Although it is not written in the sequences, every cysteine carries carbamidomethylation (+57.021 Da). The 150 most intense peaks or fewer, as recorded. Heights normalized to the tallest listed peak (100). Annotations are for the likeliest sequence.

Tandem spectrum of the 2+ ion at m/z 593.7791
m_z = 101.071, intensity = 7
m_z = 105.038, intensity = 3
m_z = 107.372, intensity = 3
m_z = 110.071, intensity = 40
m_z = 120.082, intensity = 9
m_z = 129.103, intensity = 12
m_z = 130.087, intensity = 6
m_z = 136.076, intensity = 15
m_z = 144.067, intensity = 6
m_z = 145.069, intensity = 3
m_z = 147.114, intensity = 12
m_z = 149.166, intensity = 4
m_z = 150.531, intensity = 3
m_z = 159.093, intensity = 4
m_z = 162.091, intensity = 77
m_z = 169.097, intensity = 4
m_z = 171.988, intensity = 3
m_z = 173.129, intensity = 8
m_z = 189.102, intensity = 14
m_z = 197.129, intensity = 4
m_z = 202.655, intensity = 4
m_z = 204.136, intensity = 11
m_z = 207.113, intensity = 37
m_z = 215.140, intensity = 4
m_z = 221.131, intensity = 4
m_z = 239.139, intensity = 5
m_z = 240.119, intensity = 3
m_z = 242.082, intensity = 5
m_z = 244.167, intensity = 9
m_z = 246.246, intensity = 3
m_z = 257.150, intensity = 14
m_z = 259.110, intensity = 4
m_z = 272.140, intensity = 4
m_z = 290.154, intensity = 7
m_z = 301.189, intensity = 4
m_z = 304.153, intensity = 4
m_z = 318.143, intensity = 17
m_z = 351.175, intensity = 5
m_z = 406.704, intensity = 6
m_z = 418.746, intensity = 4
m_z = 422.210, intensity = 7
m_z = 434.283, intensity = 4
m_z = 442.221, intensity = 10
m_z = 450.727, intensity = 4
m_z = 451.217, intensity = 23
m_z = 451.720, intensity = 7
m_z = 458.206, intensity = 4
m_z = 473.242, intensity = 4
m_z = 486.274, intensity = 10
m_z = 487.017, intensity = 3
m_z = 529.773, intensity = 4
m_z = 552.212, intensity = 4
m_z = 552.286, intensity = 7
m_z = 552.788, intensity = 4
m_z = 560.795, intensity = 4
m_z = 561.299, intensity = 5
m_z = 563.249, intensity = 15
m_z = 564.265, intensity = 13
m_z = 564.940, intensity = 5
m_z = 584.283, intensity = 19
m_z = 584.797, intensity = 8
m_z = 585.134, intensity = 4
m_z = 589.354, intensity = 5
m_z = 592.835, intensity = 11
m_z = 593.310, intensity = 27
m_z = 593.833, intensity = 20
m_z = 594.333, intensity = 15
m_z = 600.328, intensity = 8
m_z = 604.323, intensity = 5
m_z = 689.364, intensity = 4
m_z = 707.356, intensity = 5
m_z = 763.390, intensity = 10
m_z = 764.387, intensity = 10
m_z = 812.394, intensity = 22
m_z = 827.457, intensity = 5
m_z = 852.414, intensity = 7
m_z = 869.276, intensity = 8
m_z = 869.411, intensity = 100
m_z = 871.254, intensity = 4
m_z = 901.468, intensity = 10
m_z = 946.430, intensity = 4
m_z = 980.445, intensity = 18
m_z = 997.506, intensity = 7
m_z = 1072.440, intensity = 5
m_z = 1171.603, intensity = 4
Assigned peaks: 869.411 y9+, 162.091 a1+, 812.394 y8+, 980.445 y10-NH3+, 318.143 b2+, 147.114 y1+, 129.103 y1-H2O+, 486.274 y5+, 244.167 y2+, 120.082 Imm-F, 290.154 a2+, 101.071 Imm-Q, 406.704 y8++, 130.087 y1-NH3+, 301.189 y3+
Shortlist:
#1 [Acetyl]-FQGPDNGQGPK, 0.99
Chemical formula: C51H75N15O18; Precursor error: +1.8 ppm; Share of listed intensity explained: 36%; Cleavages seen: 6 of 10; Taxon: Homo sapiens

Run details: The origin of the sample is Homo sapiens. Protein digestion was performed with trypsin. Fragmentation used: HCD.